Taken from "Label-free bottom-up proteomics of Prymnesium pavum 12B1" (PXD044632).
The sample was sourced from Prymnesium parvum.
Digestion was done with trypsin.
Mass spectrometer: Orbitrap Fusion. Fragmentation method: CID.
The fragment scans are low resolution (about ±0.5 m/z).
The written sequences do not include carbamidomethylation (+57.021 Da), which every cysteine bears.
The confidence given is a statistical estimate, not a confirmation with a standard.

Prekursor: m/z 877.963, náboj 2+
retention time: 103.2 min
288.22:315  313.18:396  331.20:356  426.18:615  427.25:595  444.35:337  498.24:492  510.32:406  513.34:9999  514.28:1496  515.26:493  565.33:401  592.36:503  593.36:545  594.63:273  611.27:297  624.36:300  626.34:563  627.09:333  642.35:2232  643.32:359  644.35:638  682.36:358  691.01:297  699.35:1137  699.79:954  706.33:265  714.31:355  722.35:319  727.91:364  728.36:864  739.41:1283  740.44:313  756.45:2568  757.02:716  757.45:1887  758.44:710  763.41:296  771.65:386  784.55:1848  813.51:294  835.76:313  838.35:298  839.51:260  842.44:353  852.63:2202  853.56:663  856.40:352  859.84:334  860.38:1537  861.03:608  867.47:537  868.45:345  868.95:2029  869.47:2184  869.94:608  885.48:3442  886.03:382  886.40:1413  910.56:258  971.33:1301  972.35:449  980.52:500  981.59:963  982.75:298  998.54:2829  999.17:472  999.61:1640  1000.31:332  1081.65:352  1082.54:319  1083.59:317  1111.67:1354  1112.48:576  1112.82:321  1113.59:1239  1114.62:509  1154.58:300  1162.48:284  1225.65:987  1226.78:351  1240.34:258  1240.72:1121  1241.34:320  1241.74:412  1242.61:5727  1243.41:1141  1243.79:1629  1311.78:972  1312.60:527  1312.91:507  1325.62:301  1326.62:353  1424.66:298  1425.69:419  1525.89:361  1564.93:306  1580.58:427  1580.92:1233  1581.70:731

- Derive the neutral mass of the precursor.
  Mass (neutral) 1753.911 Da, computed as (m/z − 1.00728) × 2.

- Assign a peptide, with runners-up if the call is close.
    TQTIAEILENEPQLR, 99%

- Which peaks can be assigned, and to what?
  288.22: y2, 513.34: y4, 642.35: y5, 756.45: y6, 885.48: y7, 998.54: y8, 1111.67: y9, 1240.72: y10, 1311.78: y11, 1525.89: y13, 763.41: y13^2+, 331.20: b3, 444.35: b4, 644.35: b6, 757.45: b7, 999.61: b9, 1113.59: b10, 1242.61: b11, 1580.92: b14, 624.36: y5-H2O, 867.47: y7-H2O, 980.52: y8-H2O, 313.18: b3-H2O, 426.18: b4-H2O, 498.24: b5-NH3, 626.34: b6-H2O, 852.63: b8-H2O, 1225.65: b11-NH3, 739.41: b7-H2O or y6-NH3, 981.59: b9-H2O or y8-NH3, 868.95: precursor-H2O^2+, 514.28: y4 iso1, 643.32: y5 iso1, 758.44: b7 iso1, 1112.48: y9 iso1, 1114.62: b10 iso1, 1226.78: b11-NH3 iso1, 1243.41: b11 iso1, 1312.60: y11 iso1